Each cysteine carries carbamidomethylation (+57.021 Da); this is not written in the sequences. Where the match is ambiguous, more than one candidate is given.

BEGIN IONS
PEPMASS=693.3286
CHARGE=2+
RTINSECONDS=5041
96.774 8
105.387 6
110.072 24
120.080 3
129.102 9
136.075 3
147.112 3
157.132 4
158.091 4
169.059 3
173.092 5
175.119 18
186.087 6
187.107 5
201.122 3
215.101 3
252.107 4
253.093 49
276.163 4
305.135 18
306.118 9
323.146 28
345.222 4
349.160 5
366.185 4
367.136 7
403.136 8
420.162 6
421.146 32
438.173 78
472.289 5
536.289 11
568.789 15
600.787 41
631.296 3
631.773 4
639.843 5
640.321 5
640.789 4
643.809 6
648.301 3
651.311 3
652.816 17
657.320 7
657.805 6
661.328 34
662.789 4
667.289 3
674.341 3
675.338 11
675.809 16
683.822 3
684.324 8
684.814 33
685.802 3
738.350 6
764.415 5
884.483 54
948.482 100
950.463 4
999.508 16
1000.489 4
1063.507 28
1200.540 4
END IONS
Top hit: ANHDPISDM[+15.9949]LTR
ID confidence: 0.99
Also possible: n/a
Mods: oxidation on M9 | Chemical formula: C56H92N18O21S | Calculated monoisotopic mass: 1384.6405 Da | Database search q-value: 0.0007 | Residues the ladder does not order: P5-I6, M9-L10
Assignments: 175.12 y1, 276.16 y2, 536.29 y4, 651.31 y5, 738.35 y6, 948.48 y8, 1063.51 y9, 600.79 y10++, 657.81 y11++, 186.09 b2, 323.15 b3, 438.17 b4, 472.29 y4-CH4SO, 884.48 y8-CH4SO, 999.51 y9-CH4SO, 568.79 y10-CH4SO++, 169.06 b2-NH3, 305.14 b3-H2O, 306.12 b3-NH3, 420.16 b4-H2O, 421.15 b4-NH3, 158.09 a2, 661.33 prec-CH4SO++, 684.32 prec-H2O++, 684.81 prec-NH3++, 201.12 internal IS, 252.11 internal NH, 253.09 internal HD, 367.14 internal NHD, 110.07 immonium H

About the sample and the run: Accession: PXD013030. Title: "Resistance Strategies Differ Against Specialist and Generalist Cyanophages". Experimental condition: organism: Synechococcus; treatment: cyanophage infection. Digestion: trypsin. Instrument: Q Exactive; fragmentation: HCD.